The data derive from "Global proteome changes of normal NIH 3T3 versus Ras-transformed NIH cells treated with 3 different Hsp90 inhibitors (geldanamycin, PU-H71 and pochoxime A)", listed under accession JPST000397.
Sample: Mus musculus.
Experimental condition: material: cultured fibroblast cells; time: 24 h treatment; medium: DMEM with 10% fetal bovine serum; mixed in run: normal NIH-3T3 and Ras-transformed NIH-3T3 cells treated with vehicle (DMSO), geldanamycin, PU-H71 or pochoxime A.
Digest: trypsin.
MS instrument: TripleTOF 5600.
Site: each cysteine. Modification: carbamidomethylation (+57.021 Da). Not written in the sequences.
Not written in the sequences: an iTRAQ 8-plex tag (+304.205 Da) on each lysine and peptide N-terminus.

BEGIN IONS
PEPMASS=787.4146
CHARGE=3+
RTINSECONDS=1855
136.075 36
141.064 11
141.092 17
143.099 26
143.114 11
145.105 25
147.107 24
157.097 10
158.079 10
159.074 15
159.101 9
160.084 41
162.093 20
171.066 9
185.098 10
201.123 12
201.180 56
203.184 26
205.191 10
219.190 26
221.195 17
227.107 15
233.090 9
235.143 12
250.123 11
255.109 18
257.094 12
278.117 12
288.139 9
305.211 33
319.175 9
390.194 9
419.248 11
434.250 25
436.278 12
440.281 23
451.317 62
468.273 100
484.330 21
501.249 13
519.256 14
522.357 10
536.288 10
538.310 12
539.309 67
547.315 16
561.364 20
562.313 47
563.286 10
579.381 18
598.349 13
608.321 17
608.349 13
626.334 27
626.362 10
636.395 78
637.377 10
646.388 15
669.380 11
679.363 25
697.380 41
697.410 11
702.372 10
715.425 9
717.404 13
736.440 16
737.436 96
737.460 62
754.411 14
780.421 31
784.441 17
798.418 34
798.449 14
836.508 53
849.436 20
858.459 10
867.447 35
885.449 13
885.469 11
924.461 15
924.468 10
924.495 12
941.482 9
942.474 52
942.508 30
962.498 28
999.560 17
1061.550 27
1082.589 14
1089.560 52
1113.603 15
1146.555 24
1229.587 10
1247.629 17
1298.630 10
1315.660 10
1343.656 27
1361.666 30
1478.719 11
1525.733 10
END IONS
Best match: YASATSGFGTNYVTGQK
Estimated probability: 0.99
Monoisotopic mass: 2359.2269 Da | Error: -2.1 ppm | Explained intensity: 52% | Bond coverage: 16 of 16 | Observed mass: 2359.222 Da | Order not shown by the fragments: none
Interpreted peaks: 136.08 is imm(Y) | 141.06 is int(AS-H2O) | 159.07 is int(AS) | 201.12 is int(VT) | 305.21 is whole tag | 440.28 is a1 | 451.32 is y1 | 468.27 is b1 | 539.31 is b2 | 561.36 is y2-H2O | 579.38 is y2 | 598.35 is a3 | 608.32 is b3-H2O | 626.33 is b3 | 636.40 is y3 | 669.38 is a4 | 679.36 is b4-H2O | 697.38 is b4 | 737.44 is y4 | 780.42 is b5-H2O | 798.42 is b5 | 836.51 is y5 | 867.45 is b6-H2O | 885.47 is b6 | 924.47 is b7-H2O | 942.47 is b7 | 999.56 is y6 | 1061.55 is a8 | 1089.56 is b8 | 1113.60 is y7 | 1146.56 is b9 | 1229.59 is b10-H2O | 1247.63 is b10 | 1343.66 is b11-H2O | 1361.67 is b11